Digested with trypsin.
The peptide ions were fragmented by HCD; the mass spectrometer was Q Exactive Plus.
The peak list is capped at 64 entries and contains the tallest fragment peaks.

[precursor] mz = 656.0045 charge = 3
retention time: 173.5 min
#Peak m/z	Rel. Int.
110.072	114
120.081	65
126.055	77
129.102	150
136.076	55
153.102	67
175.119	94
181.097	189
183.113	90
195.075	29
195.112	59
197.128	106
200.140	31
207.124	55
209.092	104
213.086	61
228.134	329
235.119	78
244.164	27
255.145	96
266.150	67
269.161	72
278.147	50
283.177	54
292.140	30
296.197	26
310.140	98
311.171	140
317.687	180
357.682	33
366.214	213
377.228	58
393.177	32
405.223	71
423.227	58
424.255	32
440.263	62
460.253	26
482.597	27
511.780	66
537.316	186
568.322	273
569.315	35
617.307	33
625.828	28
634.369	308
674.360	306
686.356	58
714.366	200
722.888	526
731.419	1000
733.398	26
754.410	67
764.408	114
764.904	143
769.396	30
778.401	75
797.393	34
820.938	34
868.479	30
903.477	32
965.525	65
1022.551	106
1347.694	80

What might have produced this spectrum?
AGVLT[+79.9663]PPDLGPHPPPPAPR
Conf.: 0.99
Not ruled out: none

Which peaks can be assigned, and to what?
imm H (110.072); y1 (175.119); int PP (195.112); a3 (200.140); int PH-28 (207.124); int PD (213.086); b3 (228.134); int PH (235.119); y2-17 (255.145); int PPA (266.150); y5^2 (269.161); int GPH (292.140); int PPD (310.140); y6^2 (317.687); y7^2 (366.214); int LGPH (405.223); int PPDL (423.227); b5-98 (424.255); y4 (440.263); int PPPPA (460.253); y10^2 (511.780); y5 (537.316); y11^2 (568.322); int PDLGPH (617.307); y6 (634.369); y13^2 (674.360); y14^2 (722.888); y7 (731.419); y15-98^2 (764.408); y15-98^2 M+1 (764.904); y8 (868.479); y9 (965.525); y10 (1022.551)

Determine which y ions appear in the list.
y1, y4, y5, y6, y7, y8, y9, y10, y11, y13 and y14.

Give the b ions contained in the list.
b3.

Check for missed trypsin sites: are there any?
None present.

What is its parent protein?
Protein capicua homolog (CIC, Q96RK0), residues 670 to 688.